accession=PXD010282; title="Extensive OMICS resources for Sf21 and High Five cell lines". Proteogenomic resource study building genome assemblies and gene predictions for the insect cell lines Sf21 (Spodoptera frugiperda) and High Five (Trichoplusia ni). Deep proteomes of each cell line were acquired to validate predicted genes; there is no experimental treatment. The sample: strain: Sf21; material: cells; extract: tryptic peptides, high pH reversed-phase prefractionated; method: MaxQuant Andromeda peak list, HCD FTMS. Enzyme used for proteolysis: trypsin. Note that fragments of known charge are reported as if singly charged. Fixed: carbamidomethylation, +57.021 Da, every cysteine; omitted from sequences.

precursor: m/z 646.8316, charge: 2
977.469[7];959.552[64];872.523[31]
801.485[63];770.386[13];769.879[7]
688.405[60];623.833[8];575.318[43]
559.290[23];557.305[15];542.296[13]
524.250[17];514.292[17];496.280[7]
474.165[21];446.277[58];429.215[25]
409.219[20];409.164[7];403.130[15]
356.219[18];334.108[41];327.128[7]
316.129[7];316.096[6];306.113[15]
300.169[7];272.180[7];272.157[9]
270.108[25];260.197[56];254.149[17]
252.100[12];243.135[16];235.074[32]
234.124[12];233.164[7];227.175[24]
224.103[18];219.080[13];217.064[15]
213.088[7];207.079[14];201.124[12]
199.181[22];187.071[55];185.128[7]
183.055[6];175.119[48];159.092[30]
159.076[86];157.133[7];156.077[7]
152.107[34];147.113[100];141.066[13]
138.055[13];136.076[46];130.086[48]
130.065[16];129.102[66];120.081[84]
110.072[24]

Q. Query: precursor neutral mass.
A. 1291.649 Da, where the mass equals 2 times (m/z − 1.00728).

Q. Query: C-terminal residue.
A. The residue is lysine (K).

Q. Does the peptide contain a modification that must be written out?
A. Yes. On the peptide: oxidation on M3.

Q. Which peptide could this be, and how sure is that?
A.
  DAM(ox)SALLEWLK	99%

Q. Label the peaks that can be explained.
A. 147.113 -> y(1) | 159.076 -> a(2) | 129.102 -> y(1)-H2O | 959.552 -> y(8) | 801.485 -> y(6) | 688.405 -> y(5) | 446.277 -> y(3) | 260.197 -> y(2) | 187.071 -> b(2) | 130.086 -> y(1)-NH3 | 575.318 -> y(4) | 334.108 -> b(3) | 235.074 -> internal-M(ox)S | 872.523 -> y(7) | 159.092 -> imm. W | 270.108 -> b(3)-CH4SO | 429.215 -> internal-LEW | 227.175 -> internal-LL | 199.181 -> internal-LL-CO | 474.165 -> b(5)-H2O | 356.219 -> internal-LLE | 243.135 -> internal-LE | 403.130 -> b(4)-H2O | 217.064 -> internal-M(ox)S-H2O | 306.113 -> a(3) | 557.305 -> y(4)-H2O | 207.079 -> internal-M(ox)S-CO | 542.296 -> internal-LLEW | 219.080 -> internal-AM(ox) | 185.128 -> internal-AL | 157.133 -> internal-AL-CO | 316.129 -> internal-EW | 300.169 -> internal-WL | 316.096 -> b(3)-H2O

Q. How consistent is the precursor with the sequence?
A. Referenced to the computed m/z of 646.8314, the error is +0.3 ppm.

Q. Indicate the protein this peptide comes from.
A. Uncharacterized protein LOC118277469 isoform X1 (LOC118277469, A0A9R0EX24, Spodoptera frugiperda), residues 8419 to 8429; it is shared, with other genes numbering 1.

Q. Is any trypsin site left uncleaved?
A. Zero.